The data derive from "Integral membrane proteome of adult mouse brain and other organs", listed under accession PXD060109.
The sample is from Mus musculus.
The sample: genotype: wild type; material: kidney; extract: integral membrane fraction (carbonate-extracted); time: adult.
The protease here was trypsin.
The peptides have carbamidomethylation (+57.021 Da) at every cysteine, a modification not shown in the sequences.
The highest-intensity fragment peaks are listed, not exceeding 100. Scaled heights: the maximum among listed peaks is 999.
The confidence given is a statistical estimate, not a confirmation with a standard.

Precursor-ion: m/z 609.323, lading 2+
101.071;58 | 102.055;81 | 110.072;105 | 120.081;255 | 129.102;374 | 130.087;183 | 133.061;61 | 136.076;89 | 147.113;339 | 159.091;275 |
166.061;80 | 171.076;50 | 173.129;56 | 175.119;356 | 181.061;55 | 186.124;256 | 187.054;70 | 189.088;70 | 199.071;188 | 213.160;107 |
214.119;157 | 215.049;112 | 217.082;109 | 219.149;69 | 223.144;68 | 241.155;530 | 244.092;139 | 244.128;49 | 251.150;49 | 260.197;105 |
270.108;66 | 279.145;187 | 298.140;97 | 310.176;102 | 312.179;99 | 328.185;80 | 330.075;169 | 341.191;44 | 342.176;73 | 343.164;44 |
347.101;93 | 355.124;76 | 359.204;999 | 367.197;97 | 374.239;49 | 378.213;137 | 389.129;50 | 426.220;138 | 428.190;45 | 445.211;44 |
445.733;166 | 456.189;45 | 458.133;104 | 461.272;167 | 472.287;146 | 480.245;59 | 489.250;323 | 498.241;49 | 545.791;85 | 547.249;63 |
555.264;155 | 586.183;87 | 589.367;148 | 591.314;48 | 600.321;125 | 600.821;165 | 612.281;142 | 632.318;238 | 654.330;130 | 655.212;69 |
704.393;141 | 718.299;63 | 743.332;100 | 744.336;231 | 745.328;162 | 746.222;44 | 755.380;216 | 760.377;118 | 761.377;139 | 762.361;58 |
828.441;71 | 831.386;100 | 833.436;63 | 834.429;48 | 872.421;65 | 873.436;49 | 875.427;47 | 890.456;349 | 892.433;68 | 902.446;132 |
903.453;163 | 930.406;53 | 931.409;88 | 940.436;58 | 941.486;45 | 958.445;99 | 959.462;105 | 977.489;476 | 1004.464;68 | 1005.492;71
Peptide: (fo)-VLSGEDKSNIK, 0.85
Mods: formylation on the N-terminus
Chemical formula: C51H88N14O20
Calculated monoisotopic mass: 1216.6299 Da
Intensity explained: 35%
Backbone bonds with an ion: 10 of 10
Residues the ladder does not order: none
Fragment matches: 241.155 is b2 | 977.489 is y9 | 129.102 is y1-H2O | 890.456 is y8 | 147.113 is y1 | 489.250 is y9²⁺ | 130.087 is y1-NH3 | 461.272 is y4 | 445.733 is y8²⁺ | 600.821 is prec-H2O²⁺ M+1 | 589.367 is y5 | 704.393 is y6 | 600.321 is prec-H2O²⁺ | 213.160 is a2 | 260.197 is y2 | 310.176 is b3-H2O | 958.445 is b9 | 367.197 is b4-H2O | 545.791 is y10²⁺ | 102.055 is imm. E | 328.185 is b3 | 223.144 is b2-H2O | 833.436 is y7 | 480.245 is y9-H2O²⁺ | 940.436 is b9-H2O | 389.129 is int(SGED) | 374.239 is y3 | 873.436 is y8-NH3